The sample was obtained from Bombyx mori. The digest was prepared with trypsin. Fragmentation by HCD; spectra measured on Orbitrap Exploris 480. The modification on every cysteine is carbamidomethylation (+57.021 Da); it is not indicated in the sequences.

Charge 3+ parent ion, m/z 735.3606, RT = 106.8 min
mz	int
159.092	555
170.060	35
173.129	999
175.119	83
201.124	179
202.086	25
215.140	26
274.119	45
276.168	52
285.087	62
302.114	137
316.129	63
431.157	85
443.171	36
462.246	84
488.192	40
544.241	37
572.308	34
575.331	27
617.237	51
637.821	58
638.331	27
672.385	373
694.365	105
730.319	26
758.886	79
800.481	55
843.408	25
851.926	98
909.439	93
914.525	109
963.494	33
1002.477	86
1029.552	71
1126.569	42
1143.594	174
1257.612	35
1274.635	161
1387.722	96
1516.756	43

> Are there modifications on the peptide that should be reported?
No modification to report.

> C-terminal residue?
Arginine, R.

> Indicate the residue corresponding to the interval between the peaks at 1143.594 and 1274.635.
The gap amounts to 131.041; the matching residue is methionine (M) at residue mass 131.040.

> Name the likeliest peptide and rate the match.
#1 TVWDWELMNDNKPIWTR | high

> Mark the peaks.
W immonium at 159.09, a2 at 173.13, y1 at 175.12, b2 at 201.12, int. WD-CO at 274.12, y2 at 276.17, int. WD at 302.11, int. WE at 316.13, int. DWE at 431.16, y3 at 462.25, int. WDW at 488.19, int. DWEL at 544.24, y4 at 575.33, int. WDWE at 617.24, y10++ at 637.82, y5 at 672.39, y11++ at 694.37, y12++ at 758.89, y6 at 800.48, y13-NH3++ at 843.41, y13++ at 851.93, y14++ at 909.44, y7 at 914.53, y15++ at 1002.48, y8 at 1029.55, y9-NH3 at 1126.57, y9 at 1143.59, y10-NH3 at 1257.61, y10 at 1274.64, y11 at 1387.72, y12 at 1516.76

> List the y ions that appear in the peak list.
y1, y2, y3, y4, y5, y6, y7, y8, y9, y10, y11, y12, y13, y14 and y15.